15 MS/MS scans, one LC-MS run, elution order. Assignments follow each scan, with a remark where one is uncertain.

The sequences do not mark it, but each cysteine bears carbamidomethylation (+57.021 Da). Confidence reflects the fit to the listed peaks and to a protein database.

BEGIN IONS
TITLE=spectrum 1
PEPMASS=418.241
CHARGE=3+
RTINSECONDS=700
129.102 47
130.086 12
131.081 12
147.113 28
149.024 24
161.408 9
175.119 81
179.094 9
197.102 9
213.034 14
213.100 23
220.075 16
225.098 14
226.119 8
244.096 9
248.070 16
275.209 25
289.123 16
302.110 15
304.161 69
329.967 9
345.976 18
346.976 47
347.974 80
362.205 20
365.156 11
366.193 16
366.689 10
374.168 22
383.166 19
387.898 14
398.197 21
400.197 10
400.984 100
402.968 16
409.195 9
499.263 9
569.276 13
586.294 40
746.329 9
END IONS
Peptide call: unknown
Neutral mass: 1251.701 Da

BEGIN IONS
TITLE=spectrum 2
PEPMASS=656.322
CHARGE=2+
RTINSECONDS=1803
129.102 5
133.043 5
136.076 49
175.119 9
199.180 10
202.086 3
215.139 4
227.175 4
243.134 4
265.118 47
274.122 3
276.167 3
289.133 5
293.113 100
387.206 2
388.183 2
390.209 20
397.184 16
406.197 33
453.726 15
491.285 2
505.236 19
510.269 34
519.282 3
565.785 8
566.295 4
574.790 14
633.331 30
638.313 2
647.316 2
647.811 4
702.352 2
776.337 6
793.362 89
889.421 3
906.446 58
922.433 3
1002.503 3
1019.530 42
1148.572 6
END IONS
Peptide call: no confident match
Neutral mass: 1310.629 Da

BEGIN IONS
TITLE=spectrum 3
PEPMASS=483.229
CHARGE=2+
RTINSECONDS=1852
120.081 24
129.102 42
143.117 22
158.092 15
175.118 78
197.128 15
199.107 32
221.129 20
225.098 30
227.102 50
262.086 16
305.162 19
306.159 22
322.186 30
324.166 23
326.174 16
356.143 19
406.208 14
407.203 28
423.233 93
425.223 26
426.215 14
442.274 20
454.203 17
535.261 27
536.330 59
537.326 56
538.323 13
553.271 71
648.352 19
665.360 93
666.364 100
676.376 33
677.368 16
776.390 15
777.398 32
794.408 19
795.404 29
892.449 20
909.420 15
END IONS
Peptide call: CESFPVAR (55%); or other (45%)
Neutral mass: 964.443 Da
Labelled peaks: 120.081 (immonium F); 158.092 (y1-NH3); 175.118 (y1); 262.086 (a2); 442.274 (y4); 676.376 (y6)

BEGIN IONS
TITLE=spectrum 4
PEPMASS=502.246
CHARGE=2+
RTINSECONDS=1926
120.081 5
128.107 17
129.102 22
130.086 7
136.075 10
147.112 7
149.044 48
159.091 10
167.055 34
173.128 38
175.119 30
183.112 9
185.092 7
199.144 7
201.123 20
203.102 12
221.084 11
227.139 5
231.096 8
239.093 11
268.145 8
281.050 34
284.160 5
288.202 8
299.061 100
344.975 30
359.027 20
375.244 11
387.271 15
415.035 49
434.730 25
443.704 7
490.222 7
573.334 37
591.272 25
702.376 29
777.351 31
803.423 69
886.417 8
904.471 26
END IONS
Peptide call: not identified
Neutral mass: 1002.477 Da
A peptide near this m/z would explain some peaks: VTTEADVLR, charge 2, m/z 502.27; its peaks: 175.119 (y1); 201.123 (b2); 288.202 (y2); 387.271 (y3); 573.334 (y5); 702.376 (y6); 803.423 (y7); 904.471 (y8)

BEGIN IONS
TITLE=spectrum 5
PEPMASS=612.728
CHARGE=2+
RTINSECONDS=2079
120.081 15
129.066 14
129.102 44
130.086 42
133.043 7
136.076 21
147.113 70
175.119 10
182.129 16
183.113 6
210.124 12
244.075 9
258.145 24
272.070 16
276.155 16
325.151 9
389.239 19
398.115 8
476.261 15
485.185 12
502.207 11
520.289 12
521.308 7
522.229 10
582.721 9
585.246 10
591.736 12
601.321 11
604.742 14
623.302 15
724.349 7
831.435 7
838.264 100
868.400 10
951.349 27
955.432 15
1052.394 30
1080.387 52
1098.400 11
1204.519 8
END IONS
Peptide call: no reliable match
Neutral mass: 1223.441 Da

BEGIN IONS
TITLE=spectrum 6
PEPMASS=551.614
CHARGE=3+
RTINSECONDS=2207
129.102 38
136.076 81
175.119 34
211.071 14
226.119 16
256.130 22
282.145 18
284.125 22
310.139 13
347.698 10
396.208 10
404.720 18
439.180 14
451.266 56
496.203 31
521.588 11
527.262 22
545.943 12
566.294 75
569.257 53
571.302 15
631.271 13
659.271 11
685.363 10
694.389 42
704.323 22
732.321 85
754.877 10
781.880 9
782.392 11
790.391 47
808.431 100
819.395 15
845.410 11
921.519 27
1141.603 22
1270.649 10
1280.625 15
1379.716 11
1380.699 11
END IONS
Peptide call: no confident match
Neutral mass: 1651.820 Da

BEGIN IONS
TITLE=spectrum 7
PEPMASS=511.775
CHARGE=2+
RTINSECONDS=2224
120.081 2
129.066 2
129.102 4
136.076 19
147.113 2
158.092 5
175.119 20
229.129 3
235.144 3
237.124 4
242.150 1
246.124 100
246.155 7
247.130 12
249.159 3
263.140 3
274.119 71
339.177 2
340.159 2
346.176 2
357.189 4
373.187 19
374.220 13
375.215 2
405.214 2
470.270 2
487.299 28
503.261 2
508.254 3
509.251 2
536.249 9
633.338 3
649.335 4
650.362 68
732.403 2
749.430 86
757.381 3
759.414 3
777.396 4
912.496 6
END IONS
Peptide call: unknown
Neutral mass: 1021.535 Da

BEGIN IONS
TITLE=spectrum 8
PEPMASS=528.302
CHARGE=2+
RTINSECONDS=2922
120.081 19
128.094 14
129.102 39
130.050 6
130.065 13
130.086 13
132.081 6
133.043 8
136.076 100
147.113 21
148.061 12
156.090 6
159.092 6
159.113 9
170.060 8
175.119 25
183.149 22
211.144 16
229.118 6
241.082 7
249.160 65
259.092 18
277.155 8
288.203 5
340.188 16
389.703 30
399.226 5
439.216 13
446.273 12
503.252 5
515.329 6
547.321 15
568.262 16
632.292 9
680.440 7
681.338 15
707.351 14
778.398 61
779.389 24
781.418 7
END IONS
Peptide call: none found
Neutral mass: 1054.589 Da

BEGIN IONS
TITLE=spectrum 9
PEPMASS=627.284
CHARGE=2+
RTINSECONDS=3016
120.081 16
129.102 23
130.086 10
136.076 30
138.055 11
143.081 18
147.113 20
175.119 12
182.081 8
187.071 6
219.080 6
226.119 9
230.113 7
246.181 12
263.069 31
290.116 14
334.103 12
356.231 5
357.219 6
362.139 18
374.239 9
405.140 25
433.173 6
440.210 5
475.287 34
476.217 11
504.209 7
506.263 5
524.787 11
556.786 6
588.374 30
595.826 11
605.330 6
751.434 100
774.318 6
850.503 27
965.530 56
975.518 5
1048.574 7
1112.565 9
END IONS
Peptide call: none found
Neutral mass: 1252.553 Da
A peptide near this m/z would explain some peaks: AAM[Oxidation]DVYLTQVK, charge 2, m/z 627.82; its peaks: 143.081 (b2); 147.113 (y1); 246.181 (y2); 290.116 (b3); 374.239 (y3); 475.287 (y4); 504.209 (b5); 588.374 (y5); 751.434 (y6); 850.503 (y7); 965.530 (y8); 1112.565 (y9)

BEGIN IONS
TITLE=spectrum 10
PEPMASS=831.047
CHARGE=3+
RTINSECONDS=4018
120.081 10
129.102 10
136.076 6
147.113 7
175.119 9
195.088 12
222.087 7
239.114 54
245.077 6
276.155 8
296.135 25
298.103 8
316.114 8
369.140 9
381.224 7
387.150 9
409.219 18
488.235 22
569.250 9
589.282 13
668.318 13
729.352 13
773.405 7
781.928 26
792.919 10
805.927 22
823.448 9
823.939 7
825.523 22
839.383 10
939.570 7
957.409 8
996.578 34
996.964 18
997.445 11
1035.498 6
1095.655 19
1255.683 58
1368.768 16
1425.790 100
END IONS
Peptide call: no reliable match
Neutral mass: 2490.119 Da

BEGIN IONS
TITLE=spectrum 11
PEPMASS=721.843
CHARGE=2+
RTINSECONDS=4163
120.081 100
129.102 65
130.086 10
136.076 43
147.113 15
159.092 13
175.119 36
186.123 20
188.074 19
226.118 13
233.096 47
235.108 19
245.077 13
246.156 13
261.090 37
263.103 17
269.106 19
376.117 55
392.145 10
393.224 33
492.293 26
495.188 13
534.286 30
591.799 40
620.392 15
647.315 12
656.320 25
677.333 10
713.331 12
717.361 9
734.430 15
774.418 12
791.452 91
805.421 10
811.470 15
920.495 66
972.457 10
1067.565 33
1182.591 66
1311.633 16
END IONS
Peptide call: no reliable match
Neutral mass: 1441.671 Da

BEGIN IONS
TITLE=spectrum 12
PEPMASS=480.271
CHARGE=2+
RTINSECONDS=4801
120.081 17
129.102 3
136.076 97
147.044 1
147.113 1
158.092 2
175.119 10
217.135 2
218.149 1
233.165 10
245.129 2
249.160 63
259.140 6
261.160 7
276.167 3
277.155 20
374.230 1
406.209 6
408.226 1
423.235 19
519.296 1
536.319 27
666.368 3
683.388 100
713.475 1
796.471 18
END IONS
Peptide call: YLFLFTR (98%)
Share of listed intensity explained: 96%; Species: Dicentrarchus labrax; Neutral mass: 958.527 Da
Labelled peaks: 120.081 (immonium F); 136.076 (immonium Y); 158.092 (y1-NH3); 175.119 (y1); 233.165 (internal-LF-CO); 249.160 (a2); 261.160 (internal-LF); 276.167 (y2); 277.155 (b2); 406.209 (b3-H2O); 408.226 (internal-FLF); 423.235 (y3); 519.296 (b4-H2O); 536.319 (y4); 666.368 (b5-H2O); 683.388 (y5); 796.471 (y6)

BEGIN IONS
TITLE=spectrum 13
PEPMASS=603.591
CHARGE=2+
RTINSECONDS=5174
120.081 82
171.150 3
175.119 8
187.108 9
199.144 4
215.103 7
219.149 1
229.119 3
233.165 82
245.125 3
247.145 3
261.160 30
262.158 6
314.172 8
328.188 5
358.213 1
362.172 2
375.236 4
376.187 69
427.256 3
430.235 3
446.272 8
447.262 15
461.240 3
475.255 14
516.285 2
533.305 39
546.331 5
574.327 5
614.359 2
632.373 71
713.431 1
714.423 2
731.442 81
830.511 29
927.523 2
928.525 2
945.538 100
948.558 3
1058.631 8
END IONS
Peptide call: none found
Neutral mass: 1205.167 Da
A peptide near this m/z would explain some peaks: FLDVVVSALSR, charge 2, m/z 603.35; its peaks: 175.119 (y1); 261.160 (b2); 375.236 (y3); 376.187 (b3); 446.272 (y4); 475.255 (b4); 533.305 (y5); 574.327 (b5); 632.373 (y6); 731.442 (y7); 830.511 (y8); 945.538 (y9)

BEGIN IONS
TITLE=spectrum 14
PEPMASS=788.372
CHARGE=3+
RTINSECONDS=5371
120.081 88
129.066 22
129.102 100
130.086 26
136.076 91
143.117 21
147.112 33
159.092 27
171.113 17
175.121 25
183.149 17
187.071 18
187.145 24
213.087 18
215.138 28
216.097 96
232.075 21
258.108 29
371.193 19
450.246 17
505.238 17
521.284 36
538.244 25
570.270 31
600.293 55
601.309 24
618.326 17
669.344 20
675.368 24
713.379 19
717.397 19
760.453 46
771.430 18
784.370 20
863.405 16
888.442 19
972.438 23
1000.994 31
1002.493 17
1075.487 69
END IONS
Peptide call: no peptide assigned
Neutral mass: 2362.094 Da

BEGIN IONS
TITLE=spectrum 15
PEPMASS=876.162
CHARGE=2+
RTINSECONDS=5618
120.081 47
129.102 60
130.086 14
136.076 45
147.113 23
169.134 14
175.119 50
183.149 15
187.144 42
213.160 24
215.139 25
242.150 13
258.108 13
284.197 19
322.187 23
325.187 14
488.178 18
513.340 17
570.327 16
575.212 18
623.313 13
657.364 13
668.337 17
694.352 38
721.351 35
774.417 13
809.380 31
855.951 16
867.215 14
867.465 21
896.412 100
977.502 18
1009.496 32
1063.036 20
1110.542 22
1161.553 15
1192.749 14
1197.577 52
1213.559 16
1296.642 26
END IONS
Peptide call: no peptide assigned
Neutral mass: 1750.309 Da

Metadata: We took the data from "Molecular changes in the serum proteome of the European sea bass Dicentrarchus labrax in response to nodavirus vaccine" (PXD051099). Source organism: Dicentrarchus labrax. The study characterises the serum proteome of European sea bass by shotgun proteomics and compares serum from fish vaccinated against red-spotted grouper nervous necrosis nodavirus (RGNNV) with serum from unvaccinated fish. Serum proteins run briefly into SDS-PAGE, excised as a single band, trypsin digested; peptides separated by reverse-phase nanoLC (Vanquish Neo) and analysed label-free on an Orbitrap Exploris 480. Experimental condition: material: blood serum. Proteolysis: trypsin. Acquired on Orbitrap Exploris 480.